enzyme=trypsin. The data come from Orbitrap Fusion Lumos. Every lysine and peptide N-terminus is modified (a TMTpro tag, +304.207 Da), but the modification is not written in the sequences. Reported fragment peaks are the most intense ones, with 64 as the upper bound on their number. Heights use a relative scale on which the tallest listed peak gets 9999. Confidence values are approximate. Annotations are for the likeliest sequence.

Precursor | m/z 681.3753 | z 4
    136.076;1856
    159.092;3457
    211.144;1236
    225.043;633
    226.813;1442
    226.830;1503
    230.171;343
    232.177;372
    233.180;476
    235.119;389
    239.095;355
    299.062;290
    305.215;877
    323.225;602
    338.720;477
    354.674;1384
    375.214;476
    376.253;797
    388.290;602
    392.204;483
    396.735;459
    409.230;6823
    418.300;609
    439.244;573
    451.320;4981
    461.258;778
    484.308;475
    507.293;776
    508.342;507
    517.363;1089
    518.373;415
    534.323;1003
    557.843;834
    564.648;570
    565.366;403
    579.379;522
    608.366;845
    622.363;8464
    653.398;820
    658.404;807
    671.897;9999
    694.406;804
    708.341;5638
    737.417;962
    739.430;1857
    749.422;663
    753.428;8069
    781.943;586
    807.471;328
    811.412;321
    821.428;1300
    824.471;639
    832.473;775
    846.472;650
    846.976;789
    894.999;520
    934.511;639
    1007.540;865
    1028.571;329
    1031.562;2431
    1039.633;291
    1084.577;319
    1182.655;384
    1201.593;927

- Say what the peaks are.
  136.076: Y immonium
159.092: W immonium
211.144: internal-PL
235.119: internal-PH
305.215: whole tag
354.674: y6^2+
392.204: y3-NH3
409.230: y3
484.308: b3^2+
557.843: b4^2+
622.363: b5^2+
671.897: b6^2+
708.341: y6
753.428: b7^2+
821.428: y7
846.472: b8^2+
846.976: b8^2+ 13C
894.999: b9^2+
934.511: y8
1031.562: y9

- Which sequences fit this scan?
  KETFEVYWPLLPSDPHR (prob. 99%)

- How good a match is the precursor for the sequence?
  m/z calculated: 681.3767. Resulting error: -2.0 ppm.

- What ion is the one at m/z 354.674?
  The annotation at m/z 354.674 is y6^2+, which stands for the last 6 residues (PSDPHR), charge 2+.

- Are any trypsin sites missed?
  The enzyme failed to cut after K1, giving a count of 1.

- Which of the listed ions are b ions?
  b3, b4, b5, b6, b7, b8 and b9.